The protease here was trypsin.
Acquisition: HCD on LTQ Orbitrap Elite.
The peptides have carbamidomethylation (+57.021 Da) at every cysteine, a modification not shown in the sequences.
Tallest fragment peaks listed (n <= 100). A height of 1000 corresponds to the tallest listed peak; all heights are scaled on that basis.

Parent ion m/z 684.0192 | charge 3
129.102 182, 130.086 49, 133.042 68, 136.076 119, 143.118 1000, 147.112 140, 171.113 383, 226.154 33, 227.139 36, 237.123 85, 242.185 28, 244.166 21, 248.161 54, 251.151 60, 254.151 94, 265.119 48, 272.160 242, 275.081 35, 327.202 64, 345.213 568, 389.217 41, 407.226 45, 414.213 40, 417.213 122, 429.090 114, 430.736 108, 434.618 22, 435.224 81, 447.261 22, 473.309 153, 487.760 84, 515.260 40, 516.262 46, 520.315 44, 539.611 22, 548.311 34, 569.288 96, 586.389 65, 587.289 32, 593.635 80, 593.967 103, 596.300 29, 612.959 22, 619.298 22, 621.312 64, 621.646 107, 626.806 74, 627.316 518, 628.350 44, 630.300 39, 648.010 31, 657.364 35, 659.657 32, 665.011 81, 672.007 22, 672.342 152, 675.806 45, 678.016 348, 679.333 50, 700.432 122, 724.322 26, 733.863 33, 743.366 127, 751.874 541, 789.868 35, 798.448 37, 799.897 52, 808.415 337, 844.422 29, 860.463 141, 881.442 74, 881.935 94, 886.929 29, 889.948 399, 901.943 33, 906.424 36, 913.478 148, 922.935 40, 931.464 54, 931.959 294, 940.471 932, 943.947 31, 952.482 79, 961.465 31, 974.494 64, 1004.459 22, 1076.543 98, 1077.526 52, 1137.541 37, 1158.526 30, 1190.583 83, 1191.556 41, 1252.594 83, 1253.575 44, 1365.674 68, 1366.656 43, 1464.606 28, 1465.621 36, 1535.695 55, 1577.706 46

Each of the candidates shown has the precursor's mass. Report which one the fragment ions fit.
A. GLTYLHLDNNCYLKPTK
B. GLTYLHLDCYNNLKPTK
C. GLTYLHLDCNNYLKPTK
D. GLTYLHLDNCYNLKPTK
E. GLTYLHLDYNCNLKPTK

The peptide is GLTYLHLDYNCNLKPTK (E). Matched b and y ions stand at 21 for A, 23 for B, 21 for C, 23 for D and 29 for E.

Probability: 99%
What each peak is:
129.102 → y1-H2O
130.086 → y1-NH3
133.042 → imm(C(cam))
136.076 → imm(Y)
143.118 → a2
147.112 → y1
171.113 → b2
226.154 → internal KP
237.123 → internal TY-CO
242.185 → internal LK
244.166 → a3
248.161 → y2
251.151 → internal LH
254.151 → b3-H2O
265.119 → internal TY
272.160 → b3
275.081 → internal NC
327.202 → y3-H2O
345.213 → y3
407.226 → a4
414.213 → internal YLH
417.213 → b4-H2O
430.736 → y7 2+
435.224 → b4
473.309 → y4
487.760 → y8 2+
515.260 → internal TYLH
516.262 → internal CNLK
520.315 → a5
548.311 → b5
569.288 → y9 2+
586.389 → y5
587.289 → b10-NH3 2+
593.635 → y14 3+
593.967 → y14 3+ M+1
626.806 → y10 2+
627.316 → y15 3+
665.011 → y16 3+
675.806 → b11 2+
678.016 → parent-H2O 3+
700.432 → y6
724.322 → b12-NH3 2+
743.366 → y12-NH3 2+
751.874 → y12 2+
798.448 → b7
799.897 → y13-NH3 2+
808.415 → y13 2+
844.422 → b14-H2O 2+
860.463 → y7
881.442 → y14-NH3 2+
889.948 → y14 2+
901.943 → b15 2+
913.478 → b8
931.464 → y15-H2O 2+
931.959 → y15-NH3 2+
940.471 → y15 2+
943.947 → b16-NH3 2+
952.482 → b16 2+
974.494 → y8
1076.543 → b9
1190.583 → b10
1252.594 → y10
1365.674 → y11